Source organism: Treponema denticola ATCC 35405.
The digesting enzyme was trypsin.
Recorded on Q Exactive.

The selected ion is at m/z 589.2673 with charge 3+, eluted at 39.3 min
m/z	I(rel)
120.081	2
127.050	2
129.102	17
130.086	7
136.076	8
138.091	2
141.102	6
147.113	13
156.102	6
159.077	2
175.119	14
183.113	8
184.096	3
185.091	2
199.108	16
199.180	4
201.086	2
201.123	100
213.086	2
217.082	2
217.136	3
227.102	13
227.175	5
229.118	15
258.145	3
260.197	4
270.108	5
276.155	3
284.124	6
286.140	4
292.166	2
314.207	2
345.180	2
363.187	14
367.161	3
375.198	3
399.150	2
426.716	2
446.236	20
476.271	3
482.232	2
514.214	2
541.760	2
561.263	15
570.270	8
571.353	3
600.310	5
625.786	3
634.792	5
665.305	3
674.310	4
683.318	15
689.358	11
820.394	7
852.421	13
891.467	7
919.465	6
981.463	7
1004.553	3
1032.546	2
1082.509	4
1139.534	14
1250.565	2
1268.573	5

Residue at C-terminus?
R = arginine.

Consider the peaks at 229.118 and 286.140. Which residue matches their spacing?
Observed difference: 57.022. Matching residue: glycine (G). Residue mass: 57.021.

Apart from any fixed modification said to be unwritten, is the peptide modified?
No reportable modification.

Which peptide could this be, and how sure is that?
DLGDPEGTEYKDAAER 99%

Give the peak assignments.
201.123 a2; 446.236 y4; 199.108 internal-PE-CO; 683.318 y12^2; 229.118 b2; 561.263 y5; 175.119 y1; 1139.534 y10; 852.421 y7; 227.102 internal-PE; 689.358 y6; 136.076 imm. Y; 570.270 y10^2; 981.463 y8; 284.124 internal-PEG; 1268.573 y11; 634.792 y11^2; 270.108 internal-GDP; 1082.509 y9; 286.140 b3; 674.310 y12-H2O^2; 258.145 a3; 375.198 y3; 625.786 y11-H2O^2; 482.232 y8-H2O^2; 345.180 y6^2; 514.214 internal-PEGTE; 201.086 internal-AE; 426.716 y7^2; 159.077 internal-GT; 399.150 internal-GDPE; 185.091 internal-DP-CO; 292.166 internal-YK; 541.760 y9^2; 1250.565 y11-H2O; 213.086 internal-DP

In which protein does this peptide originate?
Bifunctional purine biosynthesis protein PurH (purH, Q73LG8), residues 390 to 405.